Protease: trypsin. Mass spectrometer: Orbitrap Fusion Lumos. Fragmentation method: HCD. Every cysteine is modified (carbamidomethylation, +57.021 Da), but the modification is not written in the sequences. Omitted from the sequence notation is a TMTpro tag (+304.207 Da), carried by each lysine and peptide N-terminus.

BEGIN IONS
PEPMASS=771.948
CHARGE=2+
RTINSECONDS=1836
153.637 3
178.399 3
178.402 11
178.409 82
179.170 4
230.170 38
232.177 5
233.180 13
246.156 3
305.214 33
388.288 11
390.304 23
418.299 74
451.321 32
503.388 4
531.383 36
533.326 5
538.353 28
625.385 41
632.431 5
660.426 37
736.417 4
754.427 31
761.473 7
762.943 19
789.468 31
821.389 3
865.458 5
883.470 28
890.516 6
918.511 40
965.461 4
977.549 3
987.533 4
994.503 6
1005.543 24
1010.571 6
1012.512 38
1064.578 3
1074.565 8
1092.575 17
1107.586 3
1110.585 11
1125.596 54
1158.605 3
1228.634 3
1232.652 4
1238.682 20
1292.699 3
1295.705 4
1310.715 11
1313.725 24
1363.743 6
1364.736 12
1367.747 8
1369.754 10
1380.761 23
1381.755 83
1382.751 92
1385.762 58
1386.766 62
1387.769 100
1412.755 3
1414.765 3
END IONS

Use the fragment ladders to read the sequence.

The precursor at m/z 771.948, charge 2+, has a neutral mass of 1541.881 Da.

y series | from C-terminus | start H2O + H+ (19.018):
y1 451.321: +432.303 = K(+304.21)
y2 538.353: +87.032 = S
y3 625.385: +87.032 = S
y4 754.427: +129.042 = E
y5 883.470: +129.043 = E
y6 1012.512: +129.042 = E
y7 1125.596: +113.084 = L/I
Mass difference, last y ion to MH+: 417.29 = L/I with the terminal +304.21

From a start of one proton (1.007), the b ions read from the N-terminal end:
b1 418.299: +417.292 = L/I with the terminal +304.21
b2 531.383: +113.084 = L/I
b3 660.426: +129.043 = E
b4 789.468: +129.042 = E
b5 918.511: +129.043 = E
b6 1005.543: +87.032 = S
b7 1092.575: +87.032 = S
Delta mass, final b ion to full peptide (MH+ minus water): 432.30 = K(+304.21)

The spectrum matches LLEEESSK, whose calculated mass is 1541.880 Da. Telling L from I takes more than these masses.

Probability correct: 0.99
Peak labels: 305.214 (intact tag) | 390.304 (a1) | 418.299 (b1) | 451.321 (y1) | 503.388 (a2) | 531.383 (b2) | 538.353 (y2) | 625.385 (y3) | 632.431 (a3) | 660.426 (b3) | 736.417 (y4-18) | 754.427 (y4) | 761.473 (a4) | 762.943 (parent-18^2) | 789.468 (b4) | 865.458 (y5-18) | 883.470 (y5) | 890.516 (a5) | 918.511 (b5) | 977.549 (a6) | 987.533 (b6-18) | 994.503 (y6-18) | 1005.543 (b6) | 1012.512 (y6) | 1064.578 (a7) | 1074.565 (b7-18) | 1092.575 (b7) | 1107.586 (y7-18) | 1125.596 (y7)